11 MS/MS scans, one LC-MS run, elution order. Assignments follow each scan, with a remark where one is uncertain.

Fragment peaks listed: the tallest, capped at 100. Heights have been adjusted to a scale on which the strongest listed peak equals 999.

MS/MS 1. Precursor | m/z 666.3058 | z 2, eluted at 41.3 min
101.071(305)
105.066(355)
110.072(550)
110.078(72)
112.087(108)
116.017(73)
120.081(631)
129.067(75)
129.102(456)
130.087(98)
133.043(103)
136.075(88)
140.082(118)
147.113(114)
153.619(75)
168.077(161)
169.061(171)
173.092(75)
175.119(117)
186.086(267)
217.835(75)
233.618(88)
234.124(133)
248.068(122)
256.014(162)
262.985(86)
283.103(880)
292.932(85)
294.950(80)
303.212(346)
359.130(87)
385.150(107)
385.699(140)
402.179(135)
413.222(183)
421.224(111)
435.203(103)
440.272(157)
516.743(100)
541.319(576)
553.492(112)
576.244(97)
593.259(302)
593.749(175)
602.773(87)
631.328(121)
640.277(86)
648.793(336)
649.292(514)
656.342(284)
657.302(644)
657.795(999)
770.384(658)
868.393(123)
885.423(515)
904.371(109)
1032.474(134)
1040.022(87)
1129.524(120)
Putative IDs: {"QGNFDNDTHRK": "99%"}
Calculated mass: 1330.6014 Da
Precursor mass error: -3.3 ppm
Marked peaks: a1 = 101.071, immonium H = 110.072, immonium R-NH3 = 112.087, immonium F = 120.081, y1-H2O = 129.102, y1-NH3 = 130.087, y1 = 147.113, b2-H2O = 168.077, b2-NH3 = 169.061, b2 = 186.086, b3-NH3 = 283.103, y2 = 303.212, y6^2 = 385.699, y3 = 440.272, y8^2 = 516.743, y4 = 541.319, b10^2 = 593.259, y5 = 656.342, parent-H2O^2 = 657.302, parent-NH3^2 = 657.795, y6 = 770.384, y7-NH3 = 868.393, y7 = 885.423, y8 = 1032.474, y9-NH3 = 1129.524

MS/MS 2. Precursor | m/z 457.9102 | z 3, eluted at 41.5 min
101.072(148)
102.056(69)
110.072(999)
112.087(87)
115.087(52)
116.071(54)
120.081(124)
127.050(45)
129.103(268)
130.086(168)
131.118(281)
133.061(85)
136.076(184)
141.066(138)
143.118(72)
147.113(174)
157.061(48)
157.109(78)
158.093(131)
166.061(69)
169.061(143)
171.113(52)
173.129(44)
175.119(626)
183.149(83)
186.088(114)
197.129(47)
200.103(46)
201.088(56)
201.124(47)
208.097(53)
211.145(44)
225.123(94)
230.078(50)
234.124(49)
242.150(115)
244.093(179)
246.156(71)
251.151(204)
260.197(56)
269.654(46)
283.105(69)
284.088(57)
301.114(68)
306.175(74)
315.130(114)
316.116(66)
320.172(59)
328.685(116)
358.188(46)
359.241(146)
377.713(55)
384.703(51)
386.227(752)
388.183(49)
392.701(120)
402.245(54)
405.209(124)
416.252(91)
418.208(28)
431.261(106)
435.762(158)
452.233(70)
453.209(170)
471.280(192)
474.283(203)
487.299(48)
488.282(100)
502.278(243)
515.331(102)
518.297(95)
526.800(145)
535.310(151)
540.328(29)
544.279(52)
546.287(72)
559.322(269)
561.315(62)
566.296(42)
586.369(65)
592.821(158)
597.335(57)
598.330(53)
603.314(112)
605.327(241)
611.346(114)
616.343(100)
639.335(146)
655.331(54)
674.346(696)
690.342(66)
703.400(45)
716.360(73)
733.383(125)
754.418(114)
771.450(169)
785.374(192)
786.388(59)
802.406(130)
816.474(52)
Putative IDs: {"ANDQAVPIETRR picked at isotope +2": "90%"}
Calculated mass: 1368.7110 Da
Marked peaks: immonium Q = 101.072, immonium E = 102.056, immonium R-NH3 = 112.087, y1-H2O = 157.109, a2 = 158.093, b2-NH3 = 169.061, y1 = 175.119, b2 = 186.088, b3-H2O = 283.105, b3-NH3 = 284.088, b3 = 301.114, internal DQA = 315.130, y6-NH3^2 = 377.713, y6^2 = 386.227, y7^2 = 435.762, y8^2 = 471.280, y9-NH3^2 = 526.800, y9^2 = 535.310, y4 = 561.315, y10^2 = 592.821, internal PIETR = 597.335, y6-NH3 = 754.418, y6 = 771.450

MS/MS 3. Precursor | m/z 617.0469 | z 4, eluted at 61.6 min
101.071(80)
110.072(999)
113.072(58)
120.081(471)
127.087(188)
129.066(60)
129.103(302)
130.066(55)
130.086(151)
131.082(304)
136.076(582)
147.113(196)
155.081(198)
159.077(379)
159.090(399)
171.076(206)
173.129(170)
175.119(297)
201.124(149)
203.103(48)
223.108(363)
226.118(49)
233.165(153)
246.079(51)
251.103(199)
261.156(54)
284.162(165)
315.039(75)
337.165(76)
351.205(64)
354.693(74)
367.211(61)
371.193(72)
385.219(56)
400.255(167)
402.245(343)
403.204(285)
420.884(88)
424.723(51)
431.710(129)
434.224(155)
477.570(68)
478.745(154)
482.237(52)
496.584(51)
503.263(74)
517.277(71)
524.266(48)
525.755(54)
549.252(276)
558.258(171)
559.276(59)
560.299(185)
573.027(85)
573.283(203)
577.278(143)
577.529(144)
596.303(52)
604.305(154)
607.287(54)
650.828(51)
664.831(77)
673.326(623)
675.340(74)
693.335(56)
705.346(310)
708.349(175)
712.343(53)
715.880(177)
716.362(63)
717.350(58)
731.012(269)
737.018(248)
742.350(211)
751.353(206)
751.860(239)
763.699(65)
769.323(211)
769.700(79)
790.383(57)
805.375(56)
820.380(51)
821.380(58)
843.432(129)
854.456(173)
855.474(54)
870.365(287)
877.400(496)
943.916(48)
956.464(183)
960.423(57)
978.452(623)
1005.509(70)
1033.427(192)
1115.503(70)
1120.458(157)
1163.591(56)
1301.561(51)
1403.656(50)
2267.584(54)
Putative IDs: {"TGPGEHLRN[Deamidated]SLWHTGDTSDQVR picked at isotope +1": "90%"}
Calculated mass: 2463.1527 Da
Marked peaks: immonium Q = 101.071, immonium H = 110.072, a2 = 131.082, b2 = 159.077, immonium W = 159.090, y1 = 175.119, y3-NH3 = 385.219, y3 = 402.245, b8^2 = 424.723, b9^2 = 482.237, y4 = 517.277, internal SLWH = 524.266, b10^2 = 525.755, y10-H2O^2 = 549.252, y10^2 = 558.258, b11-H2O^2 = 573.283, y20^4 = 577.278, y20^4 iso1 = 577.529, y5 = 604.305, b12^2 = 675.340, y6 = 705.346, y19^3 = 737.018, y13-H2O^2 = 742.350, y13^2 = 751.353, y13^2 iso1 = 751.860, y7 = 820.380, y7 iso1 = 821.380, y8 = 877.400, y9-H2O = 960.423, y9 = 978.452, y10 = 1115.503, b11 = 1163.591

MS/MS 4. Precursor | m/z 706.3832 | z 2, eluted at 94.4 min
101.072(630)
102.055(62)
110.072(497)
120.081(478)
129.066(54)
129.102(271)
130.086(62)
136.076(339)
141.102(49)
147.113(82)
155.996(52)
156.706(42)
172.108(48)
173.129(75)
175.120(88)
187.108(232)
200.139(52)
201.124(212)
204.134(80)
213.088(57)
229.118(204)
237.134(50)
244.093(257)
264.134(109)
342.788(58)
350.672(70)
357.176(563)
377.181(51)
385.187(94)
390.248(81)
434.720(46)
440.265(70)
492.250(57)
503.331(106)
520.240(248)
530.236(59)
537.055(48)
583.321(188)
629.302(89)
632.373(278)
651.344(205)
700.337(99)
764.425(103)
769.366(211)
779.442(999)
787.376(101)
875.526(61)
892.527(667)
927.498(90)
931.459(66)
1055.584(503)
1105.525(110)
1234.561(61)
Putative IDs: {"LDQYIFELSRK": "99%"}
Calculated mass: 1410.7507 Da
Precursor mass error: +0.8 ppm
Species: Bos taurus
Marked peaks: immonium Q = 101.072, immonium E = 102.055, immonium F = 120.081, y1-H2O = 129.102, y1-NH3 = 130.086, immonium Y = 136.076, y1 = 147.113, a2 = 201.124, b2 = 229.118, internal DQ = 244.093, b3 = 357.176, y3 = 390.248, y4 = 503.331, b4 = 520.240, y9-H2O^2 = 583.321, y5 = 632.373, y6 = 779.442, y7 = 892.527, y8 = 1055.584

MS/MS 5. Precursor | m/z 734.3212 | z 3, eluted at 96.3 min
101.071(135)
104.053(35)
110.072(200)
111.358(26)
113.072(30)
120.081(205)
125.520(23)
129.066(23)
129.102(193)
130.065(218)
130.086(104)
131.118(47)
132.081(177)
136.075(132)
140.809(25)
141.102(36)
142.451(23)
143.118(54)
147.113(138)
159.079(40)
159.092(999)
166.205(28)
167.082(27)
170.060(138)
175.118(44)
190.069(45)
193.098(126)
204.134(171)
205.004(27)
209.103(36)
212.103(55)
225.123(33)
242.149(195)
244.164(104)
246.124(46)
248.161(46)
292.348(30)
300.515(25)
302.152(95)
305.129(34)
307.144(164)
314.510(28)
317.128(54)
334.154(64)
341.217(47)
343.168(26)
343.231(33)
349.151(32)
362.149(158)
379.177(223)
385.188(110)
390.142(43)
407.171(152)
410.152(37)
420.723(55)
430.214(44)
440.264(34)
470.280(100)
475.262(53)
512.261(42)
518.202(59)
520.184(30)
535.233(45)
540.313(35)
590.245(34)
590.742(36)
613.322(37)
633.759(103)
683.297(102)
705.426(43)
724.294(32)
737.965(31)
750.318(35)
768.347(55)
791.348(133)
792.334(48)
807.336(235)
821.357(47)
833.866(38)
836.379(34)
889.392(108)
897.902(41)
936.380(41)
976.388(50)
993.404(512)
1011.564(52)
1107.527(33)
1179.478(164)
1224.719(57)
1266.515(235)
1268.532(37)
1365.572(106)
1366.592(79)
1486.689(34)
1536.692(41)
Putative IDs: {"[Carbamidomethyl]-WYQMGIVSWGEGC[Carbamidomethyl]DRDGK": "45%"}
Marked peaks: immonium Q = 101.071, immonium M = 104.053, y1-H2O = 129.102, y1-NH3 = 130.086, immonium Y = 136.075, y1 = 147.113, immonium W = 159.092, y2 = 204.134, internal MGI = 302.152, internal QMG = 317.128, a2 = 379.177, b2 = 407.171, internal QMGI = 430.214, y4 = 475.262, b3-NH3 = 518.202, b3 = 535.233, y10^2 = 590.245, y10^2 iso1 = 590.742, y11^2 = 633.759, y12^2 = 683.297, y6 = 750.318, y14^2 = 768.347, y7 = 807.336, y15^2 = 833.866, b6 = 836.379, y16-NH3^2 = 889.392, y16^2 = 897.902, y8 = 936.380, y9-NH3 = 976.388, y9 = 993.404, y10 = 1179.478, y11 = 1266.515, y12 = 1365.572

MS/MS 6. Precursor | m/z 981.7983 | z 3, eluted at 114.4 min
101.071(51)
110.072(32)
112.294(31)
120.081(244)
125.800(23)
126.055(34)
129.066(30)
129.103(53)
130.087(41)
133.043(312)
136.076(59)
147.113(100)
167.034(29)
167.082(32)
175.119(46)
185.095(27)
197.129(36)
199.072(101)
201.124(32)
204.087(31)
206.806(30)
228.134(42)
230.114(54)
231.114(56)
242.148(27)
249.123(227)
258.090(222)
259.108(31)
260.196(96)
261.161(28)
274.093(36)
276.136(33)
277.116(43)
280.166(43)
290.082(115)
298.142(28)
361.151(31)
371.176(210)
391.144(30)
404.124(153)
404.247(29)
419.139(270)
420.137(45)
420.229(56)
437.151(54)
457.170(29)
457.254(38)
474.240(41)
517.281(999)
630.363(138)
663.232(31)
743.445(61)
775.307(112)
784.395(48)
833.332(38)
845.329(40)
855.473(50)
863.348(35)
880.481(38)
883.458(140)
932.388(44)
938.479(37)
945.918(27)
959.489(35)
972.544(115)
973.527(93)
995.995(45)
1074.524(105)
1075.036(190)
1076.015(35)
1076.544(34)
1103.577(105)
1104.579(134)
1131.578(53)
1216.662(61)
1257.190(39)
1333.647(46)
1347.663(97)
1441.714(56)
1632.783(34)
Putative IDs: {"EFC[Carbamidomethyl]ENLSADC[Carbamidomethyl]REN[Deamidated]VIM[Oxidation]SQILPC[Carbamidomethyl]IK": "65%", "EFC[Carbamidomethyl]ENLSADC[Carbamidomethyl]RENVIM[Oxidation]SQILPC[Carbamidomethyl]IK picked at isotope +1": "25%"}
Species: Homo sapiens
Marked peaks for the leading candidate: immonium Q = 101.071, immonium F = 120.081, y1-H2O = 129.103, y1-NH3 = 130.087, immonium C(cam) = 133.043, y1 = 147.113, a2 = 249.123, b2-H2O = 259.108, y2 = 260.196, b2 = 277.116, internal LPC[Carbamidomethyl] = 371.176, internal C[Carbamidomethyl]EN = 404.124, b3-H2O = 419.139, y3 = 420.229, b3 = 437.151, y4 = 517.281, y5 = 630.363, y6 = 743.445, b6-H2O = 775.307, b14^2 = 863.348, y18^2 = 1076.015

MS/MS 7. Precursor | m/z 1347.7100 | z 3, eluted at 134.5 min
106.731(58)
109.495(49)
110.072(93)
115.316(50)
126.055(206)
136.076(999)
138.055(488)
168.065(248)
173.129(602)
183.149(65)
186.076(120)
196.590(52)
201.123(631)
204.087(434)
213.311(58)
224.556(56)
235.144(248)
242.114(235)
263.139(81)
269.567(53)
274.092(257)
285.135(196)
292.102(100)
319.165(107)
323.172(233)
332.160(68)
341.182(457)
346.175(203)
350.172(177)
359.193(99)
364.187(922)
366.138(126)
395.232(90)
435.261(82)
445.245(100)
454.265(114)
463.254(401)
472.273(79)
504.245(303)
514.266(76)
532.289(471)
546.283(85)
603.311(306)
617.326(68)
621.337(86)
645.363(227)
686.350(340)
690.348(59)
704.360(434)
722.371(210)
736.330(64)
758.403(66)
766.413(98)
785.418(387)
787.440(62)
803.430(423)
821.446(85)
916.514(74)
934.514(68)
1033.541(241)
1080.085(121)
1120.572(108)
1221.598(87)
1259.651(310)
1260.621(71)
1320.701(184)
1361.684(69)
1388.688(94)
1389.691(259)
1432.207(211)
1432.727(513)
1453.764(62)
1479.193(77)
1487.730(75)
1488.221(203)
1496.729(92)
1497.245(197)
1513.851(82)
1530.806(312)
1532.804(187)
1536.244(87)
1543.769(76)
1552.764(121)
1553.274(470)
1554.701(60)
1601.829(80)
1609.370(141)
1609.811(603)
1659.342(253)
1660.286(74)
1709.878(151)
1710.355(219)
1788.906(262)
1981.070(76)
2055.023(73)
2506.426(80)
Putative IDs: {"SIYVSATVILQSGSDMVEAERTGIPIVTSPYQ[Deamidated]IHFTK picked at isotope +2": "65%", "SIYVSATVILQ[Deamidated]SGSDMVEAERTGIPIVTSPYQIHFTK picked at isotope +2": "25%"}
Species: Bos taurus
Marked peaks for the leading candidate: immonium H = 110.072, immonium Y = 136.076, a2 = 173.129, b2 = 201.123, internal YV-CO = 235.144, internal YV = 263.139, internal HF = 285.135, internal YVS-H2O = 332.160, b3-H2O = 346.175, internal YVS = 350.172, internal VSAT = 359.193, b3 = 364.187, y3 = 395.232, a4 = 435.261, b4-H2O = 445.245, b4 = 463.254, y4 = 532.289, b6-H2O = 603.311, b6 = 621.337, y5 = 645.363, b7-H2O = 704.360, b7 = 722.371, y13^2 = 766.413, b8-H2O = 803.430, b8 = 821.446, b9-H2O = 916.514, b9 = 934.514, y19^2 = 1080.085, y22^2 = 1259.651, y26^2 = 1432.727, y27-H2O^2 = 1487.730, y27-NH3^2 = 1488.221, y27^2 = 1496.729, y28^2 = 1553.274, y29^2 = 1609.811, y30^2 = 1659.342, y31^2 = 1709.878, y33^2 = 1788.906

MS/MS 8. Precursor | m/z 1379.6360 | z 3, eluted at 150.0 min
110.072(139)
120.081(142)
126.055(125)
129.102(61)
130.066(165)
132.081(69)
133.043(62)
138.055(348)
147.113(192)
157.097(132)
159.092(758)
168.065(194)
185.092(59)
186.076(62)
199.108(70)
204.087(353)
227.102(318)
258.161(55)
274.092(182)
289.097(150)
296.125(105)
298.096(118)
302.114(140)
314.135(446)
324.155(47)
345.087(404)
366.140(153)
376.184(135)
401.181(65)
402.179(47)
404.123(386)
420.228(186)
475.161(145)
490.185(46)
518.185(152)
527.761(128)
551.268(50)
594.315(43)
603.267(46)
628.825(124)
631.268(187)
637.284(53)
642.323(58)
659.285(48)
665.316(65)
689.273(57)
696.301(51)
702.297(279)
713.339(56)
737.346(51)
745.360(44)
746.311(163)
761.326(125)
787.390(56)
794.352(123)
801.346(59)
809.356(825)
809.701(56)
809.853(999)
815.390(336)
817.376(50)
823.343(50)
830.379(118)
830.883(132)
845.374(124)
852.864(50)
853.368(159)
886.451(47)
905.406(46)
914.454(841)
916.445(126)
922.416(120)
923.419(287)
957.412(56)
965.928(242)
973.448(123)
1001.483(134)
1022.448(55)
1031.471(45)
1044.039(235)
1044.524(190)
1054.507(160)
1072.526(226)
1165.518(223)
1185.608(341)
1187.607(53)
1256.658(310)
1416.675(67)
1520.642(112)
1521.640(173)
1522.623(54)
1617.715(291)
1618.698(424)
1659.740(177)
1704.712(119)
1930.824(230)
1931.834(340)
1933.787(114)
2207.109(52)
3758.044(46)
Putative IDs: {"HC[Carbamidomethyl]GYLALVSALAC[Carbamidomethyl]GADWVFLPESPPEEGWEEQMC[Carbamidomethyl]VK picked at isotope +1": "99%"}
Calculated mass: 4134.8624 Da
Species: Homo sapiens
Marked peaks: immonium H = 110.072, immonium F = 120.081, y1-H2O = 129.102, immonium C(cam) = 133.043, y1 = 147.113, internal SP-CO = 157.097, immonium W = 159.092, internal SP = 185.092, internal PE-CO = 199.108, internal PE = 227.102, internal AC[Carbamidomethyl]G = 289.097, internal PES-H2O = 296.125, b2 = 298.096, internal DW = 302.114, internal PES = 314.135, internal PPE = 324.155, internal DWV = 401.181, internal LAC[Carbamidomethyl]G = 402.179, internal C[Carbamidomethyl]GAD = 404.123, a4 = 490.185, b4 = 518.185, b10-H2O^2 = 527.761, b12^2 = 628.825, b5 = 631.268, internal PESPPE = 637.284, y5 = 665.316, internal PPEEGW = 696.301, b6 = 702.297, b14^2 = 737.346, y12^2 = 761.326, a7 = 787.390, y6 = 794.352, y13-NH3^2 = 801.346, y13^2 = 809.853, b7 = 815.390, b16^2 = 830.379, b16^2 iso1 = 830.883, y14^2 = 853.368, b8 = 914.454, b17^2 = 923.419, y16-H2O^2 = 957.412, b9 = 1001.483, a10 = 1044.524, b10-H2O = 1054.507, b10 = 1072.526, b11 = 1185.608, b12 = 1256.658, b13 = 1416.675, y12 = 1521.640, y13 = 1618.698, b16 = 1659.740, y16 = 1931.834

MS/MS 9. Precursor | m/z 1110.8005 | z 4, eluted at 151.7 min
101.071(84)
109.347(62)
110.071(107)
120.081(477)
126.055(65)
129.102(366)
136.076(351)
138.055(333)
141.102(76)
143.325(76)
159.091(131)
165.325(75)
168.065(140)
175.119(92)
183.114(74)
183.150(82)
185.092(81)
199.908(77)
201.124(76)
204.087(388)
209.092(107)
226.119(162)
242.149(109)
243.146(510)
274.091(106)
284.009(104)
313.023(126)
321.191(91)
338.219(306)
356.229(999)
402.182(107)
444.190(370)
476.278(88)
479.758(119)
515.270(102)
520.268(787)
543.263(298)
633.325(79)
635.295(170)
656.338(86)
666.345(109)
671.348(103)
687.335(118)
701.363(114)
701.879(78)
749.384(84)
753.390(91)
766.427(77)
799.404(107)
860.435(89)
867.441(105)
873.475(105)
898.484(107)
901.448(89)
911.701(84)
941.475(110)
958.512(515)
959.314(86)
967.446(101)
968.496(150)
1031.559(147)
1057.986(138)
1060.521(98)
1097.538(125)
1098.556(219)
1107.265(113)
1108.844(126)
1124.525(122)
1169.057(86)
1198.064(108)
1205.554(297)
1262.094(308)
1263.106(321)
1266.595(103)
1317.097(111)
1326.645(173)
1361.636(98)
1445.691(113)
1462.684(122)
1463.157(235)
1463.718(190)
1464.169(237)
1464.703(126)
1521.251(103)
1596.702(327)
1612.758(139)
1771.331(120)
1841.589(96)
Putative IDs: {"NKIPSMQVGFIDAIC[Carbamidomethyl]LQLYEALTHVSEDC[Carbamidomethyl]FPLLDGC[Carbamidomethyl]RK picked at isotope +2": "80%", "NKIPSMQVGFIDAIC[Carbamidomethyl]LQ[Deamidated]LYEALTHVSEDC[Carbamidomethyl]FPLLDGC[Carbamidomethyl]RK picked at isotope +1": "5%"}
Species: Homo sapiens
Marked peaks for the leading candidate: immonium Q = 101.071, immonium H = 110.071, immonium F = 120.081, y1-H2O = 129.102, immonium Y = 136.076, internal PS = 185.092, b2-NH3 = 226.119, internal LQ = 242.149, b2 = 243.146, b3-H2O = 338.219, b3 = 356.229, internal PSMQ = 444.190, y8^2 = 479.758, y4 = 520.268, y5 = 635.295, b6 = 671.348, b13^2 = 701.363, b14-NH3^2 = 749.384, b7 = 799.404, b8 = 898.484, y8-NH3 = 941.475, y8 = 958.512, y16^2 = 967.446, y20^2 = 1205.554, y21^2 = 1262.094, y35^3 = 1361.636, y24^2 = 1462.684, b27-NH3^2 = 1521.251, y13 = 1596.702

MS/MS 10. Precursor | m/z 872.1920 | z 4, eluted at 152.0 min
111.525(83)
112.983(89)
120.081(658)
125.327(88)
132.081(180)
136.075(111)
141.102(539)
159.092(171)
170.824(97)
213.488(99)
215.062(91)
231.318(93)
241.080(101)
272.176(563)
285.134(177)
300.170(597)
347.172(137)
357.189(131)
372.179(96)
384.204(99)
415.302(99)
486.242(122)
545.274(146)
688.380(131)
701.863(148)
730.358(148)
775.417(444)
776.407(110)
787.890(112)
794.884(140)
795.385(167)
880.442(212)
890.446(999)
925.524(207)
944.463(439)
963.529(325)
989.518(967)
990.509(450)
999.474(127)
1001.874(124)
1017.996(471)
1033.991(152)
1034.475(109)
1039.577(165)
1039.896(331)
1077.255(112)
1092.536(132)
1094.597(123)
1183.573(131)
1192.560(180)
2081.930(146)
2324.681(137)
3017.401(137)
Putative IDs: {"LWGEPVNLREQHDALEFFNSLVDSLDEALK picked at isotope +1": "75%", "LWGEPVNLREQHDALEFFN[Deamidated]SLVDSLDEALK": "15%"}
Marked peaks for the leading candidate: immonium F = 120.081, immonium W = 159.092, a2 = 272.176, b2 = 300.170, b3 = 357.189, b4 = 486.242, y6 = 688.380, y7 = 775.417, b13^2 = 787.890, y8 = 890.446, b16^2 = 944.463, y9 = 989.518, b17^2 = 1017.996, b20-NH3^2 = 1183.573

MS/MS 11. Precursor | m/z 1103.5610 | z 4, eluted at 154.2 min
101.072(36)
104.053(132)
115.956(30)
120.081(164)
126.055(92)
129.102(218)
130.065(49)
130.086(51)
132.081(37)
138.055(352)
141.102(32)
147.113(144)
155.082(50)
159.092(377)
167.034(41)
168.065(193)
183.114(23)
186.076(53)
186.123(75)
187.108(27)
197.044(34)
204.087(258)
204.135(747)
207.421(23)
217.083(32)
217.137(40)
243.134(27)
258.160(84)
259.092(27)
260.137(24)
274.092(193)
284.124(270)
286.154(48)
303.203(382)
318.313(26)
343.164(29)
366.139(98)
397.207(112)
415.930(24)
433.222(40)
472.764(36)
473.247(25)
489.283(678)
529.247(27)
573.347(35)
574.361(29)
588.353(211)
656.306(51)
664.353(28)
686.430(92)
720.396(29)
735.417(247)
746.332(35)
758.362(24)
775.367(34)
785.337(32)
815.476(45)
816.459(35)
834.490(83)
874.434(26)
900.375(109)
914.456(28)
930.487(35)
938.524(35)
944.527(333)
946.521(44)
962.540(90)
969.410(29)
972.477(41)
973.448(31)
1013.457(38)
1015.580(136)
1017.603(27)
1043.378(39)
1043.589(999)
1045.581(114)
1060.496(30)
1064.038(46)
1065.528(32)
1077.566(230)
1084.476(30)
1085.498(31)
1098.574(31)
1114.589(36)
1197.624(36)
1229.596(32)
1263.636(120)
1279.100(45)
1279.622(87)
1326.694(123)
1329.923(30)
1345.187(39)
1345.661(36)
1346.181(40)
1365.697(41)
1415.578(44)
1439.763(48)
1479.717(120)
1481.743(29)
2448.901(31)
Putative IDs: {"IGRFVIEEVPGELMQEDLATDDVM[Oxidation]LLDTWDQVFVWVGK picked at isotope +2": "85%"}
Calculated mass: 4408.1647 Da
Marked peaks: immonium Q = 101.072, immonium M = 104.053, immonium F = 120.081, y1-H2O = 129.102, y1-NH3 = 130.086, y1 = 147.113, internal PG = 155.082, immonium W = 159.092, y2-H2O = 186.123, y2-NH3 = 187.108, y2 = 204.135, internal TD = 217.083, internal IE = 243.134, internal VW-CO = 258.160, internal EE = 259.092, internal PGE = 284.124, internal VW = 286.154, y3 = 303.203, internal PGEL = 397.207, internal FVW = 433.222, b8^2 = 472.764, y4 = 489.283, b5 = 573.347, y5 = 588.353, internal PGELMQ = 656.306, b6 = 686.430, b13^2 = 720.396, y6 = 735.417, b7 = 815.476, y7 = 834.490, b16^2 = 914.456, b8 = 944.527, y8 = 962.540, b9 = 1043.589, b19^2 = 1064.038, y9 = 1077.566, b20^2 = 1114.589, b22^2 = 1229.596, y10 = 1263.636, b12 = 1326.694, b13 = 1439.763, y12 = 1479.717

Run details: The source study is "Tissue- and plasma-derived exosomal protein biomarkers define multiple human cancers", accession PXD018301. Species in the dataset: Homo sapiens and Mus musculus. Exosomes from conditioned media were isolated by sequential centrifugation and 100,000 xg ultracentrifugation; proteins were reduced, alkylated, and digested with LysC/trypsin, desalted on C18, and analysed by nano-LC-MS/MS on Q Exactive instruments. Recorded for this sample: material: exosomes from cell culture supernatant; extract: sequential ultracentrifugation, tryptic digest. Protease used: trypsin. Method used for fragmentation: HCD.